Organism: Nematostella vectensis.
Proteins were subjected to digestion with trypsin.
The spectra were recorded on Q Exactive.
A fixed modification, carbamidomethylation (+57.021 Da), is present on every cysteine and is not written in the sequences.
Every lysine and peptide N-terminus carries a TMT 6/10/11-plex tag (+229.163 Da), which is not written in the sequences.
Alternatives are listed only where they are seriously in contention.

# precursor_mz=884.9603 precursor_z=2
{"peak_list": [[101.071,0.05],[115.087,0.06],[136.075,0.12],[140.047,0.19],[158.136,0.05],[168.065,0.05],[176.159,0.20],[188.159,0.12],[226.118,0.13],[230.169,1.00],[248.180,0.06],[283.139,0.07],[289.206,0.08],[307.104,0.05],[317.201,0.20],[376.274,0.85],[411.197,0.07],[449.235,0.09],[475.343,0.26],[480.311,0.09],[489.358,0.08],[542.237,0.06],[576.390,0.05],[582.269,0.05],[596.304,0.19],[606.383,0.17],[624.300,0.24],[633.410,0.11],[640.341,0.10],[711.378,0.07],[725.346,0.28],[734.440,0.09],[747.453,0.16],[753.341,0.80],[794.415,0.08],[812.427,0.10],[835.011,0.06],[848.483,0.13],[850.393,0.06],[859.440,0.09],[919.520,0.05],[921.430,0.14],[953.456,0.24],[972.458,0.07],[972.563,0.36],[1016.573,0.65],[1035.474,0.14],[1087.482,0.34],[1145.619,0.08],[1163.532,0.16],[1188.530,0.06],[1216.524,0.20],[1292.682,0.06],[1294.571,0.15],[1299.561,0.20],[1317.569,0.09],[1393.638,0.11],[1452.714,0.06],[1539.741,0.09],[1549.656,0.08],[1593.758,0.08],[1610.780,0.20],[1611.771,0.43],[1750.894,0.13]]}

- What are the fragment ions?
  y1 376.274
y2 475.343
y3 606.383
y4 734.440
y5 848.483
y6 919.520
y7 1016.573
y8 1145.619
y9 1292.682
y10 1452.714
b1 317.201
b3 624.300
b4 753.341
b5 850.393
b6 921.430
b7 1035.474
b8 1163.532
b9 1294.571
b10 1393.638
a1 289.206
a2 449.235
a3 596.304
a4 725.346
internal PAN 283.139
internal PANQ 411.197
internal PANQM 542.237
Q immonium 101.071
cleaved tag 230.169

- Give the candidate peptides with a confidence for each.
  1) SCFEPANQMVK [99%]

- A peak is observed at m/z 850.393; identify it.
  Ion: b5. m/z: 850.393. Corresponds to the first 5 residues (SCFEP), charge 1+.

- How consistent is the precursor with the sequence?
  The calculated m/z is 884.9600, so the error is +0.4 ppm.

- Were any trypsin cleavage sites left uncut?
  Zero.

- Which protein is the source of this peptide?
  Tubulin alpha chain (NEMVEDRAFT_v1g235000, A7S699), residues 294 to 304 (shared; other genes: 3).